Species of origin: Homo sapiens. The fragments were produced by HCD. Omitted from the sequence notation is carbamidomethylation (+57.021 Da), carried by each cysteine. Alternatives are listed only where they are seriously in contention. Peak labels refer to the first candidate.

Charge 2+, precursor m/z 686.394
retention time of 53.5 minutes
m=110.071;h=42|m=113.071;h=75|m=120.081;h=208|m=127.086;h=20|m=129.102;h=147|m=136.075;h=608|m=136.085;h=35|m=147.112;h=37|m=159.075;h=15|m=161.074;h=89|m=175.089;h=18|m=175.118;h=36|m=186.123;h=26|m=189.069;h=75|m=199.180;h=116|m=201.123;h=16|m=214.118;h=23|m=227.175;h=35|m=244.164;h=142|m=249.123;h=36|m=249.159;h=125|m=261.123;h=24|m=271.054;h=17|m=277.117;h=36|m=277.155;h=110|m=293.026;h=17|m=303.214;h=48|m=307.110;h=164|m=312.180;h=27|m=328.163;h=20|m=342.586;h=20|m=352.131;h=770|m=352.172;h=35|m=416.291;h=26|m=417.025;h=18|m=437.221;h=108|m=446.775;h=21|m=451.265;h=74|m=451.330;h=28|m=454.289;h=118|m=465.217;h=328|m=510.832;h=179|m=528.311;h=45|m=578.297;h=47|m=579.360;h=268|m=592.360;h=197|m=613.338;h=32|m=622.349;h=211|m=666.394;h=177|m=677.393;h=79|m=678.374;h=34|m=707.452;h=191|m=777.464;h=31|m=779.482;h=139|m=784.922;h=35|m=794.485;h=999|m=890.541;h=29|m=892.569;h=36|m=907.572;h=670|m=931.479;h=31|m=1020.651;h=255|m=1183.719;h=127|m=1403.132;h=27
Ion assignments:
147.112,y1
303.214,y2
416.291,y3
579.360,y4
707.452,y5
794.485,y6
907.572,y7
454.289,y7++
1020.651,y8
510.832,y8++
1183.719,y9
592.360,y9++
189.069,b2
352.131,b3
465.217,b4
578.297,b5
613.338,b10++
129.102,y1-H2O
777.464,y6-NH3
890.541,y7-NH3
161.074,a2
437.221,a4
677.393,p-H2O++
199.180,int(LI-CO)
201.123,int(IS)
227.175,int(LI)
249.159,int(YL-CO)
277.155,int(YL)
136.075,Y immonium
Sequences that fit:
1) GMYLISKYIRK: 99%
Modifications: none; Formula: C64H106N16O15S; Matched intensity: 75%; Backbone bonds with an ion: 9 of 10; Source protein: Asparagine synthetase [glutamine-hydrolyzing] (ASNS, P08243); Protein positions: 344-354; Species: Homo sapiens; Observed mass: 1370.773 Da; Stretches of unproven order: G1-M2